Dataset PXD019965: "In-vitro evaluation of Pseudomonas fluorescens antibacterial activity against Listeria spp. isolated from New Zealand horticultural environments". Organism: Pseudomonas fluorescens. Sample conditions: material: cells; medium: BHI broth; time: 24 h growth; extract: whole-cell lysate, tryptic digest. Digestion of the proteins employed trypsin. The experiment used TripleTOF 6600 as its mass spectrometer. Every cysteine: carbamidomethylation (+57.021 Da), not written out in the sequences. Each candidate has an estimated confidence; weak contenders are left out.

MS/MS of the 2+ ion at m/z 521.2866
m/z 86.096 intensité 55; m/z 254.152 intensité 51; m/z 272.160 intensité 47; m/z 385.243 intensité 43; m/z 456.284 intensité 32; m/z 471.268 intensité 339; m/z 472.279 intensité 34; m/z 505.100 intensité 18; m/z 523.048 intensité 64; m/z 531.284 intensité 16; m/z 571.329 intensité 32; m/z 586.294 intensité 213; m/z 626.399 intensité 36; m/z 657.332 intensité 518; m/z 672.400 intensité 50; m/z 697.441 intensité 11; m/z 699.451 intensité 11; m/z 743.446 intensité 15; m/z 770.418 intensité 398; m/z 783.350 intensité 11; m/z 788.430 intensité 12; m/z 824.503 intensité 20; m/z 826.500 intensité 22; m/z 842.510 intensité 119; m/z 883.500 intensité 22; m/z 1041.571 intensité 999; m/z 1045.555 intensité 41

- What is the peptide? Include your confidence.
  #1 ASILADPAGAR 99%

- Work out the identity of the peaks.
  imm. L/I (86.096); b3-H2O (254.152); b3 (272.160); b4 (385.243); b5 (456.284); y5 (471.268); y6 (586.294); y7 (657.332); y8 (770.418); y9 (883.500); parent (1041.571)

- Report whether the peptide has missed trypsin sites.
  None.

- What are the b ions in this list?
  b3, b4 and b5.

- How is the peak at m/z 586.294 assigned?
  Ion y6 is the peak at m/z 586.294: the last 6 residues (DPAGAR), charge 1+.

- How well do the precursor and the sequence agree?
  The error is -2.7 ppm, given a calculated m/z of 521.2880.